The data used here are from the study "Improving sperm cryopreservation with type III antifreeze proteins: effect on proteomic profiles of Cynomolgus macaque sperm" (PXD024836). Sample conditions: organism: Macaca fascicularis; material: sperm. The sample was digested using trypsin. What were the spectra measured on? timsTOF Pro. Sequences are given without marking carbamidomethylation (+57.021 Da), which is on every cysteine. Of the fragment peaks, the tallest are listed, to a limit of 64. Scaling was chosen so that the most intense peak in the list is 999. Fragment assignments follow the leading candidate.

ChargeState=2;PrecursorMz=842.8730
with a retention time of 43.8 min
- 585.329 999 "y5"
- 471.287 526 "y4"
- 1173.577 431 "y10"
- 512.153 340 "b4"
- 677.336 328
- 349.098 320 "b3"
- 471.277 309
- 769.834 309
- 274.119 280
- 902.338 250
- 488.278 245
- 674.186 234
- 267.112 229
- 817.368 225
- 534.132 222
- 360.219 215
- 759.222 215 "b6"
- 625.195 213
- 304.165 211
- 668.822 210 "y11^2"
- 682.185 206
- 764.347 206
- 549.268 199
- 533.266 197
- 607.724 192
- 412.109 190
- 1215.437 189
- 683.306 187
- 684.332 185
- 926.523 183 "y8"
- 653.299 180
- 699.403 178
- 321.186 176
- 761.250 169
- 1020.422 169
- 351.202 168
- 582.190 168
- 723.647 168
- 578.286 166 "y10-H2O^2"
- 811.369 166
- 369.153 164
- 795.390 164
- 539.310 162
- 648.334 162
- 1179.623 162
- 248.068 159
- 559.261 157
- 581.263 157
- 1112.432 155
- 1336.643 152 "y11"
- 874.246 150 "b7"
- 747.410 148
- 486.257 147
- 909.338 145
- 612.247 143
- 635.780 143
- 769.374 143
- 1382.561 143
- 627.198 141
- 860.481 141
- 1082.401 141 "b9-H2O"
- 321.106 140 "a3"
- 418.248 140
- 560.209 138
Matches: {"CGMYCSDLLNPNLK": 0.80, "something unlisted": 0.20}